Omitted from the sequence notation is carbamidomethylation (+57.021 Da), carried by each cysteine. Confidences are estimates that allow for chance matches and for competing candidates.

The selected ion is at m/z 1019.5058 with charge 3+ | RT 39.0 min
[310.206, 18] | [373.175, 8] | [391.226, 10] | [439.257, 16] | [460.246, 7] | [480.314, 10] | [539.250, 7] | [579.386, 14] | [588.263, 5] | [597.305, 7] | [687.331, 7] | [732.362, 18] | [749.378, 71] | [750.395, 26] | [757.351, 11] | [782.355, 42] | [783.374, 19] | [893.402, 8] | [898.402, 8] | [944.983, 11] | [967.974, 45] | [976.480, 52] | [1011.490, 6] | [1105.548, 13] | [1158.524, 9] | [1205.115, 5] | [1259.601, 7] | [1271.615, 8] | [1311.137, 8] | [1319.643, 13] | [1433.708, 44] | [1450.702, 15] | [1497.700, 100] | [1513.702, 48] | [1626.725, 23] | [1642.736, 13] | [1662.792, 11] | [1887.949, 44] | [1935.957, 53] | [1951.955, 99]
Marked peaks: 460.246 y4, 597.305 y5, 783.374 y7, 898.402 y8, 1011.490 y9, 1158.524 y10, 1271.615 y11, 1513.702 y13, 757.351 y13++, 1642.736 y14, 1951.955 y17, 976.480 y17++, 1319.643 y24++, 893.402 b9, 1105.548 b11, 1887.949 y17-CH4SO, 967.974 y17-NH3++, 1311.137 y24-NH3++, 373.175 internal DSGL, 439.257 internal PIVE
Call: YAAISQDSGLVPIVEP[Oxidation]EIM[Oxidation]LDGEHGIDR
How sure: very weak, 35%
Neutral mass: 3055.496 Da

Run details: The sample under study is from Arabidopsis thaliana. The proteins underwent trypsin digestion. Source instrument: Q Exactive.